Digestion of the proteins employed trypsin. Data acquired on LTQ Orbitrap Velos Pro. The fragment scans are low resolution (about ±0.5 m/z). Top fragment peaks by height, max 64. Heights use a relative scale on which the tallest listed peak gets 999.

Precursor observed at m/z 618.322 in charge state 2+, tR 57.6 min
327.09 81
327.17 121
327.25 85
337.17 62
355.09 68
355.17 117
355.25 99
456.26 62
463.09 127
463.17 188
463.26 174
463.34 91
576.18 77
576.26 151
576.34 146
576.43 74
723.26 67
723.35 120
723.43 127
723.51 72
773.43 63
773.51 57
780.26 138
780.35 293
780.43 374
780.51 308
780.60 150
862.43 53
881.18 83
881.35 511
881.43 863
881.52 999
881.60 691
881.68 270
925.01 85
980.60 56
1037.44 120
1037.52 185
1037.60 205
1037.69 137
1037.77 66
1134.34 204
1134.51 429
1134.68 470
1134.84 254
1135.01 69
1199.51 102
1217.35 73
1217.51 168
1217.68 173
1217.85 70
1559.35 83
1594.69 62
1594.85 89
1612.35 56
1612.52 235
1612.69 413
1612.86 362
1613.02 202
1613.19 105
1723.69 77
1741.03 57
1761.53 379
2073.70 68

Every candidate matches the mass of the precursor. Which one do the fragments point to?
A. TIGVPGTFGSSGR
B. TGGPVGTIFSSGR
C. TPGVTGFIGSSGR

C, sequence TPGVTGFIGSSGR.

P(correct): 99%
Assigned peaks: {"a4": 327.17, "b4-H2O": 337.17, "b4": 355.17, "b5": 456.26, "y5": 463.17, "y6": 576.26, "y7": 723.43, "b8": 773.43, "y8": 780.43, "y9": 881.52, "y10": 980.60, "y11": 1037.60, "y12": 1134.68}